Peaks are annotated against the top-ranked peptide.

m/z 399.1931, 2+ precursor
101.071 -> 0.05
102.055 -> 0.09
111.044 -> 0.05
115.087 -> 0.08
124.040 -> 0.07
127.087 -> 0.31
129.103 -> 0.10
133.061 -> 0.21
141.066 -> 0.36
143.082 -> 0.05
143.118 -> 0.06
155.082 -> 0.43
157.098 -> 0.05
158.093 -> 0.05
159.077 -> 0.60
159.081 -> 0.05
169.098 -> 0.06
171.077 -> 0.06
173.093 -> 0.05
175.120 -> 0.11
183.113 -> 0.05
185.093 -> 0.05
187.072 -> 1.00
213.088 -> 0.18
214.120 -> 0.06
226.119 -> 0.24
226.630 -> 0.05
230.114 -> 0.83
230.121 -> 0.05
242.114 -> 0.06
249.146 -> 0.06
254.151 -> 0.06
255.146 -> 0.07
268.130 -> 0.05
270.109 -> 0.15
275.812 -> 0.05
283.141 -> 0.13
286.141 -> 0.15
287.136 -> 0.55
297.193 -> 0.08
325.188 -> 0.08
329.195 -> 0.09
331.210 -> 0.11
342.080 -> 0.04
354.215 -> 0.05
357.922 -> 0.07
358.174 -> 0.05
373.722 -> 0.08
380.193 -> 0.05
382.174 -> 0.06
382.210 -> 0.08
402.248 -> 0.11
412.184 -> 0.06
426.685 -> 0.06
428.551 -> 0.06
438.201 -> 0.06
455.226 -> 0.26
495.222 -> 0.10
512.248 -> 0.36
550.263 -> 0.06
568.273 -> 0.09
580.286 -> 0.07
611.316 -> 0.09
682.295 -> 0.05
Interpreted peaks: {"102.055": "immonium E", "127.087": "GP-CO internal", "129.103": "VG-CO internal", "133.061": "y1", "155.082": "GP internal", "157.098": "VG internal", "159.077": "a2", "169.098": "PA internal", "187.072": "b2", "213.088": "y2-NH3", "226.119": "GPA internal", "230.114": "y2", "254.151": "VGP internal", "268.130": "b3-H2O", "270.109": "y3-NH3", "283.141": "GPAG internal", "286.141": "b3", "287.136": "y3", "325.188": "VGPA internal", "358.174": "y4", "438.201": "y5-NH3", "455.226": "y5", "495.222": "y6-NH3", "512.248": "y6", "550.263": "b7-H2O", "568.273": "b7", "611.316": "y7"}
Candidate: GEVGPAGPN
Probability correct: 99%
Elemental formula: C33H52N10O13; Theoretical neutral mass: 796.3715 Da; Intensity explained: 71%; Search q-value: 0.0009; Observed mass: 796.372 Da; Peptide ends: one end was not made by the enzyme; Stretches of unproven order: G1-E2

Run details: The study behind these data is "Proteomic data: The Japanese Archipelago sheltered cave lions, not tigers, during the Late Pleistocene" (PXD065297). The protease used was trypsin. Instrument and fragmentation method: Orbitrap Exploris 480, HCD.